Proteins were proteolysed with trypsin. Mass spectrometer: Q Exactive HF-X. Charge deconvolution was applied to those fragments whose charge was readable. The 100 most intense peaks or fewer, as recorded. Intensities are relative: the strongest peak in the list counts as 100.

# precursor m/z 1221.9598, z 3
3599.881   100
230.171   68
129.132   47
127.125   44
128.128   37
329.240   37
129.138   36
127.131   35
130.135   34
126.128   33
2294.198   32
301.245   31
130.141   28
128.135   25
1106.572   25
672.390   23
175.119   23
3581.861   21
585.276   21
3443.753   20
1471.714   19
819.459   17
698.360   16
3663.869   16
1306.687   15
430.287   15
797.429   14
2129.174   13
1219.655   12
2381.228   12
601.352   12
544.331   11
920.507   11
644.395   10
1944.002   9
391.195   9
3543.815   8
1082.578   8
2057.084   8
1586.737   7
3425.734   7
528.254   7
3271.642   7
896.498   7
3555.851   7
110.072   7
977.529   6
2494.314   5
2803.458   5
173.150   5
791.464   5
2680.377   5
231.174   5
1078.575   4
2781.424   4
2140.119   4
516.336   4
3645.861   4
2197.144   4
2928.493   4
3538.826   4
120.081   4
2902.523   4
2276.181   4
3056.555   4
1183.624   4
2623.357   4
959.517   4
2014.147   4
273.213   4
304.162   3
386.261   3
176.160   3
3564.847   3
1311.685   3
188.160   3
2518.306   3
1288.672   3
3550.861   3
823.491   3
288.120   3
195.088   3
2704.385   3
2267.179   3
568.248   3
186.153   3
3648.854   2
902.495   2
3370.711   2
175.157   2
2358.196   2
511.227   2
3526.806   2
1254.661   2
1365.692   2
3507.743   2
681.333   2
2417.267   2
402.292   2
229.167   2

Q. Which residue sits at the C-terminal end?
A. Arginine, R.

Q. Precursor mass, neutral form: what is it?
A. That works out to 3662.858 Da: (m/z − 1.00728) × 3.

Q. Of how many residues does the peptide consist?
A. The peptide has 30 residues.

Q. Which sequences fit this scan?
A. [+229.1629]-VTNGAFTGEISPGM[+15.9949]IK[+229.1629]DC[+57.0215]GATWVVLGHSER
Probability correct: 0.95
Lower-ranked matches: none found

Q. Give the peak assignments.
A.
110.072 imm. H
120.081 imm. F
126.128 reporter ion
127.125 reporter ion
127.131 reporter ion
128.128 reporter ion
128.135 reporter ion
129.132 reporter ion
129.138 reporter ion
130.135 reporter ion
130.141 reporter ion
175.119 y1
195.088 internal GH
230.171 whole tag
231.174 whole tag M+1
288.120 internal TGE
301.245 a1
304.162 y2
329.240 b1
391.195 y3
402.292 a2
430.287 b2
511.227 y4-NH3
516.336 a3
528.254 y4
544.331 b3
568.248 y5-NH3
585.276 y5
601.352 b4
644.395 a5
672.390 b5
681.333 y6-NH3
698.360 y6
791.464 a6
797.429 y7
819.459 b6
896.498 y8
902.495 b7-H2O
920.507 b7
959.517 b8-H2O
977.529 b8
1078.575 a9
1082.578 y9
1106.572 b9
1183.624 y10
1219.655 b10
1254.661 y11
1288.672 b11-H2O
1306.687 b11
1311.685 y12
1471.714 y13
1586.737 y14
1944.002 y15
2014.147 b16-CH4SO
2057.084 y16
2129.174 b17-CH4SO
2140.119 y17-CH4SO
2197.144 y18-CH4SO
2294.198 y19-CH4SO
2358.196 y19
2381.228 y20-CH4SO
2417.267 b20-CH4SO
2494.314 y21-CH4SO
2518.306 b21-CH4SO
2623.357 y22-CH4SO
2680.377 y23-CH4SO
2704.385 b22-CH4SO
2781.424 y24-CH4SO
2803.458 b23-CH4SO
2902.523 b24-CH4SO
2928.493 y25-CH4SO
3056.555 y27-CH4SO
3271.642 y29-CH4SO
3663.869 p